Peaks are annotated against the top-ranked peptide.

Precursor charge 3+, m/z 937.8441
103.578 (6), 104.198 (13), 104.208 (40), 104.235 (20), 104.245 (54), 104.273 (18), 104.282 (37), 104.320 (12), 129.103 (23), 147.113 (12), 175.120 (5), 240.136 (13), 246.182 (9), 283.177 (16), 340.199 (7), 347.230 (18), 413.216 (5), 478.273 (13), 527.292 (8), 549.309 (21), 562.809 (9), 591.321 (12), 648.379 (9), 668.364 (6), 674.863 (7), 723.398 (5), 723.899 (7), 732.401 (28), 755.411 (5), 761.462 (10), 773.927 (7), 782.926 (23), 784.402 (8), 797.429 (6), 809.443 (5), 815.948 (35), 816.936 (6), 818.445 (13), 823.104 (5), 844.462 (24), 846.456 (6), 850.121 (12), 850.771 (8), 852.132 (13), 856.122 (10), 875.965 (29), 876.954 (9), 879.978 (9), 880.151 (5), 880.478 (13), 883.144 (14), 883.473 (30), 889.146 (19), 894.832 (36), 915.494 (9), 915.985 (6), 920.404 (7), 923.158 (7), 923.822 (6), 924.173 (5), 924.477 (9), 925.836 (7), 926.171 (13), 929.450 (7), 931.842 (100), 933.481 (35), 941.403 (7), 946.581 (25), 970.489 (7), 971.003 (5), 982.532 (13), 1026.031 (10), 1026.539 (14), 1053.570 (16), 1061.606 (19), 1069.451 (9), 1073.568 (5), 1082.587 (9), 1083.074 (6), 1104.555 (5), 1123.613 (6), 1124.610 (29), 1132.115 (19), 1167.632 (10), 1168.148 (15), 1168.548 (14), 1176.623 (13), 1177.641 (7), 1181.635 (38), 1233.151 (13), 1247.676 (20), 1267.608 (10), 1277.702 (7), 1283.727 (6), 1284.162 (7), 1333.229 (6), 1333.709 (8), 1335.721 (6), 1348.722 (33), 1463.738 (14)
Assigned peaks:
147.113 → y1
246.182 → y2
347.230 → y3
478.273 → y4
549.309 → y5
648.379 → y6
761.462 → y7
946.581 → y9
1061.606 → y10
1176.623 → y11
1247.676 → y12
1348.722 → y13
674.863 → y13(2+)
815.948 → y16(2+)
844.462 → y17(2+)
879.978 → y18(2+)
915.494 → y19(2+)
1277.702 → y26(2+)
852.132 → y26(3+)
894.832 → y27(3+)
784.402 → b7
883.473 → b8
982.532 → b9
1053.570 → b10
527.292 → b10(2+)
1124.610 → b11
562.809 → b11(2+)
1181.635 → b12
591.321 → b12(2+)
1335.721 → b14
668.364 → b14(2+)
732.401 → b15(2+)
782.926 → b16(2+)
818.445 → b17(2+)
875.965 → b18(2+)
933.481 → b19(2+)
1026.031 → b21(2+)
1082.587 → b22(2+)
1132.115 → b23(2+)
1167.632 → b24(2+)
1233.151 → b25(2+)
129.103 → y1-H2O
1333.229 → y27-NH3(2+)
240.136 → b2-H2O
723.398 → b15-H2O(2+)
723.899 → b15-NH3(2+)
773.927 → b16-H2O(2+)
809.443 → b17-H2O(2+)
924.477 → b19-H2O(2+)
1073.568 → b22-H2O(2+)
931.842 → parent-H2O(3+)
283.177 → int. PGK
340.199 → int. GPGK
880.478 → y18(2+) iso1
1026.539 → b21(2+) iso1
Assignment: EKPSRGEVVAAGPGKTADDGKLVAMTVK (0.99)
Monoisotopic mass: 2810.4960 Da
Mass error: +5.1 ppm
Matched intensity: 65%
Bonds covered: 21 of 27
From protein: Co-chaperonin GroES (groES, Q72AL5)
Species: Nitratidesulfovibrio vulgaris

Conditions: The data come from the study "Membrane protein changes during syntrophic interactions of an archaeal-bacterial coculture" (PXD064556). Species in the dataset: Nitratidesulfovibrio vulgaris str. Hildenborough and Methanococcus maripaludis S2. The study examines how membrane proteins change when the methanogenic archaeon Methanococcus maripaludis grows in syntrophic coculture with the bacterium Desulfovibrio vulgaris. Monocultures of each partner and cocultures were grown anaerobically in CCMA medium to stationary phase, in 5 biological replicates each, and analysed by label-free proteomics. Experimental condition: material: whole cells; medium: CCMA medium, anaerobic, 37 °C; time: stationary phase. The proteins underwent trypsin digestion. The spectra come from Orbitrap Exploris 480, and fragmentation was by HCD.